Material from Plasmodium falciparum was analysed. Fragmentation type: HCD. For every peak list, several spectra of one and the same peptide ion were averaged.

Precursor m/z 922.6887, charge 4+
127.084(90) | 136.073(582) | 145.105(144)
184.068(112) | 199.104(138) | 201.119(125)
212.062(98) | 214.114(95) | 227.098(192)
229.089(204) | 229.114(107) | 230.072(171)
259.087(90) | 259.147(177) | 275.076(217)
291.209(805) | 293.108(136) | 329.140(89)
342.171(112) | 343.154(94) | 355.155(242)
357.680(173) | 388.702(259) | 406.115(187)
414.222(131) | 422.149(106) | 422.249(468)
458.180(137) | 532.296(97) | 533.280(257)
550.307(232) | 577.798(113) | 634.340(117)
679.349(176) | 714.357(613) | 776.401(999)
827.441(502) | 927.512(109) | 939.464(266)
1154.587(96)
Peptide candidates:
  [+144.1021]-NINNNLVNNIC[+57.0215]NMYEEVNDLDVYPEQMK[+144.1021] (probable)
Modifications: an iTRAQ 4-plex tag on the N-terminus, carbamidomethylation on C11 and an iTRAQ 4-plex tag on K28; Elemental formula: C151[13C]6H247N41[15N]2O53S3; Calculated monoisotopic mass: 3686.7259 Da; Intensity explained: 90%
Peak assignments:
- imm Y, 136.073
- tag ion, 145.105
- int. PE-CO, 199.104
- int. EV-CO, 201.119
- int. VN, 214.114
- int. PE, 227.098
- int. NN, 229.089
- int. EV, 229.114
- int. ND, 230.072
- int. EE, 259.087
- b1, 259.147
- int. C[+57.0215]N, 275.076
- y1, 291.209
- int. YE, 293.108
- int. VND, 329.140
- int. INN, 342.171
- int. EVN, 343.154
- int. PEQ, 355.155
- y5++, 388.702
- int. C[+57.0215]NM, 406.115
- int. YEE, 422.149
- y2, 422.249
- int. EVND, 458.180
- y3-H2O, 532.296
- y3-NH3, 533.280
- y3, 550.307
- y4, 679.349
- b5, 714.357
- y5, 776.401
- b6, 827.441
- y6, 939.464
- b9, 1154.587